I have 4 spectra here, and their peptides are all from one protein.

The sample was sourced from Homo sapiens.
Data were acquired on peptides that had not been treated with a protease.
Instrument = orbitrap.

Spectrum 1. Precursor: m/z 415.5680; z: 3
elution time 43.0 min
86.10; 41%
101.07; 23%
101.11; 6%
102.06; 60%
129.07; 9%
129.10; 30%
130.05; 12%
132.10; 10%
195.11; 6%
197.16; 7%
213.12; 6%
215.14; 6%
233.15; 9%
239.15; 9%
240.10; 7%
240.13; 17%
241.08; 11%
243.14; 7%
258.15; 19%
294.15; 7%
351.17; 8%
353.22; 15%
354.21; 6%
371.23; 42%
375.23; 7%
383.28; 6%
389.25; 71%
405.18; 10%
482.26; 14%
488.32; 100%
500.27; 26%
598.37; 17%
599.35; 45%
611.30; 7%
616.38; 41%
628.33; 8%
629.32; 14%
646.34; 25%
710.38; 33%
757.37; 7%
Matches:
* KELEEQVRTI	99%
Ions assigned:
y1: 132.10
y2: 233.15
y3: 389.25
y4: 488.32
y5: 616.38
b2: 258.15
b3: 371.23
b4: 500.27
b5: 629.32
b6: 757.37
y2-18: 215.14
y5-18: 598.37
y5-17: 599.35
b2-18: 240.13
b3-18: 353.22
b3-17: 354.21
b4-18: 482.26
b5-18: 611.30
a1: 101.11
int EL: 243.14
L/I immonium: 86.10
Q immonium: 101.07
E immonium: 102.06

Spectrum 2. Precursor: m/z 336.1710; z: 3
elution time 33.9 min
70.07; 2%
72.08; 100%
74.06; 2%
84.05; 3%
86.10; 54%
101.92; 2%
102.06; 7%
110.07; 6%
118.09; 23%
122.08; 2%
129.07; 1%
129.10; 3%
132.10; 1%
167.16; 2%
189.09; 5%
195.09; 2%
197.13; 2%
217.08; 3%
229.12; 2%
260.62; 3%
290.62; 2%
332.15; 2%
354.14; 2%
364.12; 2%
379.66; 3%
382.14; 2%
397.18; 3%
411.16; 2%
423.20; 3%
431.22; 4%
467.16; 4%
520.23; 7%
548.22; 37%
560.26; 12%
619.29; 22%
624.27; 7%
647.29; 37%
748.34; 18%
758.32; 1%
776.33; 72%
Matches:
* SEHGHVEIV	99%
Ions assigned:
y1: 118.09
b2: 217.08
b3: 354.14
b4: 411.16
b5: 548.22
b6: 647.29
b7: 776.33
b7-18: 758.32
b7-18^2: 379.66
a2: 189.09
a5: 520.23
a6: 619.29
a7: 748.34
int HG: 195.09
int VE: 229.12
int HGH: 332.15
int GHVE: 423.20
int HGHV: 431.22
V immonium: 72.08
E-18 immonium: 84.05
L/I immonium: 86.10
E immonium: 102.06
H immonium: 110.07

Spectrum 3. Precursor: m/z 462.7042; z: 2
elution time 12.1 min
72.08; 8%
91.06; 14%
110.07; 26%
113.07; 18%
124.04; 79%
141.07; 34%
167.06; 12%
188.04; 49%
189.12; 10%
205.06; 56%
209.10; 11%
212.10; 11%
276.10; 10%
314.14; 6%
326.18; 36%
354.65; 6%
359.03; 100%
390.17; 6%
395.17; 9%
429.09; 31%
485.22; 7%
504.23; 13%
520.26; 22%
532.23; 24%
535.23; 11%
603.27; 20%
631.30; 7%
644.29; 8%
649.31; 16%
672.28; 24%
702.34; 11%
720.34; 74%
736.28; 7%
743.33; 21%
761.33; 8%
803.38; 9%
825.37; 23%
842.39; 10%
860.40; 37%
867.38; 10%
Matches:
* GM[Oxidation]AEGHHAV	99%
Ions assigned:
y2: 189.12
y3: 326.18
y5: 520.26
y6: 649.31
y7: 720.34
y8: 867.38
b2: 205.06
b3: 276.10
b7: 736.28
y6-18: 631.30
y7-18: 702.34
y8-64: 803.38
b2-64: 141.07
b3-64: 212.10
b6-64: 535.23
b7-64: 672.28
b8-64: 743.33
int AEGH: 395.17
V immonium: 72.08
H immonium: 110.07

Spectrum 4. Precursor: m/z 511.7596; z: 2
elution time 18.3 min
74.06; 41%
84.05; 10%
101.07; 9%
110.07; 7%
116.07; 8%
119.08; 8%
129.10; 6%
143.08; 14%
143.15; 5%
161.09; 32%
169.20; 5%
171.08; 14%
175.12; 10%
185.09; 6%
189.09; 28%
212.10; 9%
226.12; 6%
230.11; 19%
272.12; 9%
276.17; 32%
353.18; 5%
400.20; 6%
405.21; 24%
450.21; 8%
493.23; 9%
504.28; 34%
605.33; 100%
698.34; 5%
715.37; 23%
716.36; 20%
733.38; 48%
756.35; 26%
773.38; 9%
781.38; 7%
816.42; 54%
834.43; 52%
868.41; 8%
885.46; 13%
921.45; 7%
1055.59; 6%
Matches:
* TSTQTVETR	99%
Ions assigned:
y1: 175.12
y2: 276.17
y3: 405.21
y4: 504.28
y5: 605.33
y6: 733.38
y7: 834.43
b2: 189.09
y6-18: 715.37
y6-17: 716.36
y7-18: 816.42
b2-18: 171.08
b3-18: 272.12
a1: 74.06
a2: 161.09
int TQ-18: 212.10
int TQ: 230.11
E-18 immonium: 84.05
Q immonium: 101.07

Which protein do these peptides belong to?
KN motif and ankyrin repeat domain-containing protein 1 (KANK1, Q14678).

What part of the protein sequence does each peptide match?
KELEEQVRTI (275-284), TSTQTVETR (707-715), GMAEGHHAV (1045-1053), SEHGHVEIV (1275-1283).

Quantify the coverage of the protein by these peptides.
3% (37 of 1352 residues).